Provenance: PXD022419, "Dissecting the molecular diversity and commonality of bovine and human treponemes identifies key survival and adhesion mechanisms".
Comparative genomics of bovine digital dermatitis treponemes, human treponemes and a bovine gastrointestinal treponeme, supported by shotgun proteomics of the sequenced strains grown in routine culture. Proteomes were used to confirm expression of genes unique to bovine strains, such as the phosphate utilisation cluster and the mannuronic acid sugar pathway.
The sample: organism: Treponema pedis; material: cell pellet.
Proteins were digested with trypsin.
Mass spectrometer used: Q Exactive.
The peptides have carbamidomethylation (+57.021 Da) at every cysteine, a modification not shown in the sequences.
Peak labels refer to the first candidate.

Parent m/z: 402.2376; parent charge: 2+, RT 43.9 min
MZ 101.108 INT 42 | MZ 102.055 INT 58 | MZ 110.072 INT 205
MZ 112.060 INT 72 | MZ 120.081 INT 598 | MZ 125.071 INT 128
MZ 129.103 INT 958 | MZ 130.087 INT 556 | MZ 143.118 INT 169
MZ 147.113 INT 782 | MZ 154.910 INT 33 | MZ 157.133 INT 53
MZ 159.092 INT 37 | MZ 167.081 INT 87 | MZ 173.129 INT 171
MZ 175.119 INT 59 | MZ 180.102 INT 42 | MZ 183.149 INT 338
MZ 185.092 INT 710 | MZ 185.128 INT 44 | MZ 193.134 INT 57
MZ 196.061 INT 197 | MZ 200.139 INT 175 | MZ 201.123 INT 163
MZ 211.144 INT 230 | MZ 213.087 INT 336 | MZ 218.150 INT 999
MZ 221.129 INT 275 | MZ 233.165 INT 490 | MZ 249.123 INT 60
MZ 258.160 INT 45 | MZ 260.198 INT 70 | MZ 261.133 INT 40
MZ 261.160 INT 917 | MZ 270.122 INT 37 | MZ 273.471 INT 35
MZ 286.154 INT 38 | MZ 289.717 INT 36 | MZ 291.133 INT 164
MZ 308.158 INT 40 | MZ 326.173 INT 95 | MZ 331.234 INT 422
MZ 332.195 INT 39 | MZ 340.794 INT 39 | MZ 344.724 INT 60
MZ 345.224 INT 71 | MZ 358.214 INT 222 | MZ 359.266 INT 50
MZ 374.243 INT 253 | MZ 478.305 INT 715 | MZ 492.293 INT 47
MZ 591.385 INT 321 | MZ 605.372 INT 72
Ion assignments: 218.150 = y_2, 129.103 = y_1-18, 261.160 = int(LF), 147.113 = y_1, 478.305 = y_4, 185.092 = a_2, 120.081 = imm F, 130.087 = y_1-17, 233.165 = int(LF-28), 331.234 = y_3, 183.149 = int(PL-28), 213.087 = b_2, 591.385 = y_5, 374.243 = int(LFL), 211.144 = int(PL), 358.214 = int(PLF), 200.139 = y_2-18, 201.123 = y_2-17, 326.173 = b_3, 344.724 = y_6^2, 157.133 = int(LA-28), 185.128 = int(LA), 101.108 = imm K, 308.158 = b_3-18, 332.195 = int(FLA)
Potential peptides:
#1 DPLFLAK - 99%
Modified residues: none
Calculated monoisotopic mass: 802.4589 Da
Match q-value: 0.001
Neutral mass: 802.461 Da
Order not fixed by the main ion series: none